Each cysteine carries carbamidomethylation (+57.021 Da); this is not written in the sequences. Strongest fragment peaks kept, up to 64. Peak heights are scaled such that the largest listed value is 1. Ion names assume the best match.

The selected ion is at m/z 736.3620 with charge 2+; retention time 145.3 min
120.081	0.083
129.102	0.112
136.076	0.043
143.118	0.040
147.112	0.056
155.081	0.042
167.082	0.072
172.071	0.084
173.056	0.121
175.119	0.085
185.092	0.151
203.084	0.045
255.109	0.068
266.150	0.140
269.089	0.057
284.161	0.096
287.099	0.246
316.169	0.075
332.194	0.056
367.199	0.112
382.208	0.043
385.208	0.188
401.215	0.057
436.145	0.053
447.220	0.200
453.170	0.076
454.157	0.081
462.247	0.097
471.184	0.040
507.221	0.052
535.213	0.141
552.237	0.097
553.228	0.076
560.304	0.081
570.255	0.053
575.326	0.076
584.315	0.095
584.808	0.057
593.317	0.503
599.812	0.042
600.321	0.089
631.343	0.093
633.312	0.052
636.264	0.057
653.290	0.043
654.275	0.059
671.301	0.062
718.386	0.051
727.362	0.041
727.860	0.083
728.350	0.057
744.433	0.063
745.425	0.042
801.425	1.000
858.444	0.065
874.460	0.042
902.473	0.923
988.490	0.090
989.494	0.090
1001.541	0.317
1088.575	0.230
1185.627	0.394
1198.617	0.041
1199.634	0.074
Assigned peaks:
175.119 y_1
462.247 y_3
575.326 y_4
801.425 y_6
401.215 y_6++
902.473 y_7
1001.541 y_8
1088.575 y_9
1185.627 y_10
593.317 y_10++
173.056 b_2
287.099 b_3
471.184 b_5
570.255 b_6
671.301 b_7
584.315 y_10-H2O++
584.808 y_10-NH3++
269.089 b_3-H2O
453.170 b_5-H2O
454.157 b_5-NH3
552.237 b_6-H2O
553.228 b_6-NH3
653.290 b_7-H2O
654.275 b_7-NH3
727.362 prec-H2O++
167.082 int PS-H2O
172.071 int GN
185.092 int PS
266.150 int PSV-H2O
284.161 int PSV
385.208 int PSVT
Ranking: {"DGNPSVTPEITWR": "99%"}
Formula: C64H98N18O22 | Calculated mass: 1470.7103 Da | Error: -0.6 ppm | Matched intensity: 71% | Neutral mass: 1470.709 Da | Residues the ladder does not order: D1-G2, P8-E9, T11-W12

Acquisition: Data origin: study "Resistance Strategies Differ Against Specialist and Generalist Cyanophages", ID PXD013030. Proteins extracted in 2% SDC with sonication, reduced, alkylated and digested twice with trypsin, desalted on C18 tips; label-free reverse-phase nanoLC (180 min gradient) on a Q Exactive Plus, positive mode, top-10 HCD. Conditions of this sample: organism: Synechococcus; treatment: cyanophage infection. Protein digestion was performed with trypsin. Fragmentation method: HCD.